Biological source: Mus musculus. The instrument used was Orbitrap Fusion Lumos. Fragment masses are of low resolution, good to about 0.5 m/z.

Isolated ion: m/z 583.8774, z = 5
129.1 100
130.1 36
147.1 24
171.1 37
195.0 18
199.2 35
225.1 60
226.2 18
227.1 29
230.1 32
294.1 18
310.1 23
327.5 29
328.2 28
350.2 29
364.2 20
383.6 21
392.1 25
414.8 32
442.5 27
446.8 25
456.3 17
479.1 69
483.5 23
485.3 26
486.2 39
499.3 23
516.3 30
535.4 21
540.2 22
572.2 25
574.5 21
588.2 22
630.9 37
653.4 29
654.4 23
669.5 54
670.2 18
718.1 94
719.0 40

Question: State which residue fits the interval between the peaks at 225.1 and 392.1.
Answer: Observed 167.0, residue mass 167.0, matched to serine (S) with phosphorylation.

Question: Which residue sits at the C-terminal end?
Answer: Lysine, i.e. K.

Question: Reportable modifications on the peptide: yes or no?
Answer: Yes, the peptide bears phosphorylation on S3.

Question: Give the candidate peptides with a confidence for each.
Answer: SHS[Phospho]PTHTPTPETKPPTEDELHQQIK
How sure: probable, 95%

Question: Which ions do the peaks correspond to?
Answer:
- y1-H2O, 129.1
- y1, 147.1
- b2, 225.1
- b3-H3PO4, 294.1
- b6 2+ or a3, 364.2
- b3, 392.1
- b7 2+, 414.8
- y12 3+, 479.1
- y4-NH3, 499.3
- y4, 516.3
- b5-H2O, 572.2
- y16 3+, 630.9
- y5, 653.4
- y11 2+, 669.5
- y12 2+, 718.1

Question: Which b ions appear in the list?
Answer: b2, b3 and b7.

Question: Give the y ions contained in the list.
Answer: y1, y4, y5, y11, y12 and y16.